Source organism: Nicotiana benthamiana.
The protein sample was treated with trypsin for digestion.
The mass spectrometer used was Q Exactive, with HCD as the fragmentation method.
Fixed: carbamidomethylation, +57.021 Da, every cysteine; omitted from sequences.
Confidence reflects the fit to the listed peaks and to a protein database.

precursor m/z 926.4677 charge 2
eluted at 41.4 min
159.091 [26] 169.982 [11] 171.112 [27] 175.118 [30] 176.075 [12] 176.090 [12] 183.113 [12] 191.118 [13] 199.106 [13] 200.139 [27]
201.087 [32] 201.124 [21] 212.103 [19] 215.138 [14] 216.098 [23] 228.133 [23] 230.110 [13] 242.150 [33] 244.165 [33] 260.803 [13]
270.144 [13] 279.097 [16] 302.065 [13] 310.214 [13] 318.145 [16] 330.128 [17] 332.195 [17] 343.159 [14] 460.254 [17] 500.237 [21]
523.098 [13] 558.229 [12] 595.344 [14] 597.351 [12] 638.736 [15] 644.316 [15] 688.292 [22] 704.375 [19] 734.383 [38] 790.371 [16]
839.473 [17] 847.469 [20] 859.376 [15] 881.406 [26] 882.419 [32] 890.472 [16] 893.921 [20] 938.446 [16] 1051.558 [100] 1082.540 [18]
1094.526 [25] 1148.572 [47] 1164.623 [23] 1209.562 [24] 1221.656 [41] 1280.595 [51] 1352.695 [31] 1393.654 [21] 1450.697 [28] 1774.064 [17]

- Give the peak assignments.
  244.165  y2+ +PK
734.383  y7+
847.469  y8+ +L
1051.558  y10+ +GF
1164.623  y11+ +I
1221.656  y12+ +G
1352.695  y13+ +M
171.112  b2+ +AV
242.150  b3+ +A
500.237  b5+ +EE
688.292  b7+ +MG
216.098  GTG internal
228.133  GIG internal
330.128  AEE internal

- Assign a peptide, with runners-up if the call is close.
  - AVAEEMGIGFLGTGFQPK (secure)

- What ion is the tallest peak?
  The ion at m/z 1051.558 is y10+, corresponding to the last 10 residues (GFLGTGFQPK), charge 1+.

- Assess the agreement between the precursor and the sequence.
  The calculated m/z is 926.4691, so the error is -1.5 ppm.